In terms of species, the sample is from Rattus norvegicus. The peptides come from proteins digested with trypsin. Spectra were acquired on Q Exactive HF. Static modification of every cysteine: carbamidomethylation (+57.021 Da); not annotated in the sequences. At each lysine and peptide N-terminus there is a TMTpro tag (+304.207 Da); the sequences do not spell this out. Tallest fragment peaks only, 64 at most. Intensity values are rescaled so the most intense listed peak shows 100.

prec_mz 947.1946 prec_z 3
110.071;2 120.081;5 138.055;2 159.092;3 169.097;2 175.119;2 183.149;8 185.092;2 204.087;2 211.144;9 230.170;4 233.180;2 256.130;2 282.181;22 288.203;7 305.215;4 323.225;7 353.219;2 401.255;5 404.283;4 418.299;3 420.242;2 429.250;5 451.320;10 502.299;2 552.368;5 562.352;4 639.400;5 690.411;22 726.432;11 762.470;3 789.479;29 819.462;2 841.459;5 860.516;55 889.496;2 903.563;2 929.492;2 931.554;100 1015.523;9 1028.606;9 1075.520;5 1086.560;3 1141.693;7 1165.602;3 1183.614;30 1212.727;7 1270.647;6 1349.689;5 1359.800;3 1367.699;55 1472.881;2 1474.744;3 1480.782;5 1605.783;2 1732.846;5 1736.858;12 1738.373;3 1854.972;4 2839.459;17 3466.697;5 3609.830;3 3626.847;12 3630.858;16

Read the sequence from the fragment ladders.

The 3+ precursor ion, m/z 947.1946, has neutral mass 2838.562 Da.

Reading the y ions from the C-terminus, with water plus a proton (19.018) as the start:
y1 451.320: +432.302 = K(+304.21)
y2 552.368: +101.048 = T
y3 639.400: +87.032 = S
y4 726.432: +87.032 = S
y5 841.459: +115.027 = D
y7 1015.523: +174.064 = a gap consistent with S + S
y8 1086.560: +71.037 = A
y9 1183.614: +97.054 = P
y10 1270.647: +87.033 = S
y11 1367.699: +97.052 = P
y12 1480.782: +113.083 = L/I
Intact peptide (MH+) less the final y ion: 1358.79 = a stretch of undetermined residues

b ladder (N-terminus first), start = proton (1.007):
b1 404.283: +403.276 = V with the terminal +304.21
b3 562.352: +158.069 = a gap that fits A + S, or G + T (order open)
b4 690.411: +128.059 = Q
b5 789.479: +99.068 = V
b6 860.516: +71.037 = A
b7 931.554: +71.038 = A
b8 1028.606: +97.052 = P
b9 1141.693: +113.087 = L/I
b10 1212.727: +71.034 = A
b11 1359.800: +147.073 = F
b12 1472.881: +113.081 = L/I

Combined: V<158.069>QVAAPLAFLPSPA<174.064>DSSTK. These steps give only the mass of each gap. Leu and Ile weigh the same, so both are written L.

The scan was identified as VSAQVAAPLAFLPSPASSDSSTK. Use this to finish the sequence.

SA weighs 158.069, for the gap of 158.069.
SS weighs 174.064, for the gap of 174.064.
The whole peptide comes to 2838.562 Da, against 2838.562 measured.

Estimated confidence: high, 99%
Ion assignments:
y1 451.320
y2 552.368
y3 639.400
y4 726.432
y5 841.459
y7 1015.523
y8 1086.560
y9 1183.614
y10 1270.647
y11 1367.699
y12 1480.782
b1 404.283
b3 562.352
b4 690.411
b5 789.479
b6 860.516
b7 931.554
b8 1028.606
b9 1141.693
b10 1212.727
b11 1359.800
b12 1472.881
y9-H2O 1165.602
y11-H2O 1349.689
a7 903.563
int AP 169.097
int PL-CO 183.149
int PS 185.092
int PL 211.144
int SPA 256.130
int APL 282.181
int AAPL 353.219
int PLAF 429.250
imm F 120.081
whole tag 305.215